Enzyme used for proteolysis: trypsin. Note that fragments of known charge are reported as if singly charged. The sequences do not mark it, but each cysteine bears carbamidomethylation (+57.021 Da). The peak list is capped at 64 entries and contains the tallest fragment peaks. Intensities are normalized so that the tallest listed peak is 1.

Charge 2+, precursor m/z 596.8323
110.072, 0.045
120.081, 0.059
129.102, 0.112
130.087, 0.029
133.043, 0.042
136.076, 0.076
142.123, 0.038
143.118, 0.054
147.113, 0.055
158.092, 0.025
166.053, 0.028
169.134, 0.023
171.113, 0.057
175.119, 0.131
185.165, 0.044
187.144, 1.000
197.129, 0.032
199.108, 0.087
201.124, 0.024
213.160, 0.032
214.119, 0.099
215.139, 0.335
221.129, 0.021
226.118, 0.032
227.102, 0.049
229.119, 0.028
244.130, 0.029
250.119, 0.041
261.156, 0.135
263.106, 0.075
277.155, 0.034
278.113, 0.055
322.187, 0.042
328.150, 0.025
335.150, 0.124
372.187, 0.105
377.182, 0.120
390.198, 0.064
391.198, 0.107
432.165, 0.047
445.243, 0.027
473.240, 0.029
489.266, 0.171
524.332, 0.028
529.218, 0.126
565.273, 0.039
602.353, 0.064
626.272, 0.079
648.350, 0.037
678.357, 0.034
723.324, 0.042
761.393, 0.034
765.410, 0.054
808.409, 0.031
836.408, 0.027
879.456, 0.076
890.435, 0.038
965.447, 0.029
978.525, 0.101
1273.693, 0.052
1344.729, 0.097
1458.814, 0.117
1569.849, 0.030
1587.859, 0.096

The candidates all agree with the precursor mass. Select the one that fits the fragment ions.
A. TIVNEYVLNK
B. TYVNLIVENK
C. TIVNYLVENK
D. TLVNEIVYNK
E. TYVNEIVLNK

C, i.e. TIVNYLVENK. Matches among the b and y ions: 6 for A, 5 for B, 9 for C, 6 for D and 2 for E.

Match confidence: 0.99
Fragment ions: 129.102: y1-H2O; 130.087: y1-NH3; 136.076: imm. Y; 147.113: y1; 185.165: int(IV-CO); 187.144: a2; 197.129: b2-H2O; 201.124: int(VE-CO); 213.160: int(IV); 214.119: int(VN); 215.139: b2; 229.119: int(VE); 244.130: y2-NH3; 250.119: int(NY-CO); 261.156: y2; 277.155: int(YL); 278.113: int(NY); 372.187: y3-H2O; 377.182: int(VNY); 390.198: y3; 391.198: int(NYL); 489.266: y4; 602.353: y5; 765.410: y6; 879.456: y7; 978.525: y8